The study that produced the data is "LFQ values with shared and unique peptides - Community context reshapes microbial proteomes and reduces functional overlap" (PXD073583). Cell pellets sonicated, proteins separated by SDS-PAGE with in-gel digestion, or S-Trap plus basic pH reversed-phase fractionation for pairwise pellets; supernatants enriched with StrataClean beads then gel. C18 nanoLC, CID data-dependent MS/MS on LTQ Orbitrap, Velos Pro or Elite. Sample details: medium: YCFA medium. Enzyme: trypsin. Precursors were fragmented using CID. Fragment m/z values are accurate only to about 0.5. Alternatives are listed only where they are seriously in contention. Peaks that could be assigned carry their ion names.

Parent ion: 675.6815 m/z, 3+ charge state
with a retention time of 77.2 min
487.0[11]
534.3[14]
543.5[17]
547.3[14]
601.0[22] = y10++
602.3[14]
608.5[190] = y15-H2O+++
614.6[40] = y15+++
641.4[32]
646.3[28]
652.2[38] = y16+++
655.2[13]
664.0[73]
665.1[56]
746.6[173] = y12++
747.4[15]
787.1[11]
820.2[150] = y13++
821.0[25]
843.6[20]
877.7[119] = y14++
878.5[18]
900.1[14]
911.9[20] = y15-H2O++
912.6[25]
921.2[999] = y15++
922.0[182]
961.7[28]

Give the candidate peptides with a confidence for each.
ALSDFYQDIVRDELNVK
Confidence in the match: firm, 99%

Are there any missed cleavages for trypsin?
1 found, after R11.

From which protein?
Isoleucine--tRNA ligase (ileS, A0A1M6B3W7, Butyrivibrio fibrisolvens), residues 871 to 887.

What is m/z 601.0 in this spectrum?
m/z 601.0 is due to y10++, that is, the last 10 residues (DIVRDELNVK), charge 2+.